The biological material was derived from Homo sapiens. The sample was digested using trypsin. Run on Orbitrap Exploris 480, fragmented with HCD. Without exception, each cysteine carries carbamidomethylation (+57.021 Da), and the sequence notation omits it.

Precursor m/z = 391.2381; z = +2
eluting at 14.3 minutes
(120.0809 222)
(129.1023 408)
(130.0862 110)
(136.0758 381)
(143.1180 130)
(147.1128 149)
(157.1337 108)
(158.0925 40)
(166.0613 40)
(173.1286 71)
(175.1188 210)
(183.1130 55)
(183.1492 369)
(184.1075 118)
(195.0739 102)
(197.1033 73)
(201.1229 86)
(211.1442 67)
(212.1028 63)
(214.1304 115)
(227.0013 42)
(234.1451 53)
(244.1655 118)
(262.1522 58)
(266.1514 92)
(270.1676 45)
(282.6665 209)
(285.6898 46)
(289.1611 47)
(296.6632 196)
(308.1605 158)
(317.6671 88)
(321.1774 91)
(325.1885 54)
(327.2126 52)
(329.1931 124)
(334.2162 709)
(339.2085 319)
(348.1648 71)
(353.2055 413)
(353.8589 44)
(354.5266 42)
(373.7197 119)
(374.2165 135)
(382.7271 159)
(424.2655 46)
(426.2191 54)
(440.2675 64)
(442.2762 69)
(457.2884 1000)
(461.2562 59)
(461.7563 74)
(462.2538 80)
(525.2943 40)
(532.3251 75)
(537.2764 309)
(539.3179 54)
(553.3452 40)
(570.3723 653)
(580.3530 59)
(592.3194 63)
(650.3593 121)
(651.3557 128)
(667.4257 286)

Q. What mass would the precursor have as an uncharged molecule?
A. That works out to 780.462 Da: (m/z − 1.00728) × 2.

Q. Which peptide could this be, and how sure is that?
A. NPIGRPK
Chance of being right: 0.95

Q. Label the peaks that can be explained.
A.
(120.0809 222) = n/a
(129.1023 408) = y1-H2O
(130.0862 110) = y1-NH3
(136.0758 381) = n/a
(143.1180 130) = n/a
(147.1128 149) = y1
(157.1337 108) = n/a
(158.0925 40) = n/a
(166.0613 40) = n/a
(173.1286 71) = n/a
(175.1188 210) = n/a
(183.1130 55) = n/a
(183.1492 369) = n/a
(184.1075 118) = a2
(195.0739 102) = b2-NH3
(197.1033 73) = n/a
(201.1229 86) = n/a
(211.1442 67) = n/a
(212.1028 63) = b2
(214.1304 115) = n/a
(227.0013 42) = n/a
(234.1451 53) = n/a
(244.1655 118) = y2
(262.1522 58) = n/a
(266.1514 92) = n/a
(270.1676 45) = n/a
(282.6665 209) = n/a
(285.6898 46) = y5^2+
(289.1611 47) = n/a
(296.6632 196) = n/a
(308.1605 158) = b3-NH3
(317.6671 88) = n/a
(321.1774 91) = n/a
(325.1885 54) = b3
(327.2126 52) = int(IGR)
(329.1931 124) = n/a
(334.2162 709) = y6^2+
(339.2085 319) = n/a
(348.1648 71) = n/a
(353.2055 413) = n/a
(353.8589 44) = n/a
(354.5266 42) = n/a
(373.7197 119) = n/a
(374.2165 135) = n/a
(382.7271 159) = precursor-NH3^2+
(424.2655 46) = int(PIGR)
(426.2191 54) = n/a
(440.2675 64) = n/a
(442.2762 69) = n/a
(457.2884 1000) = y4
(461.2562 59) = n/a
(461.7563 74) = n/a
(462.2538 80) = n/a
(525.2943 40) = n/a
(532.3251 75) = n/a
(537.2764 309) = n/a
(539.3179 54) = n/a
(553.3452 40) = y5-NH3
(570.3723 653) = y5
(580.3530 59) = n/a
(592.3194 63) = n/a
(650.3593 121) = n/a
(651.3557 128) = n/a
(667.4257 286) = y6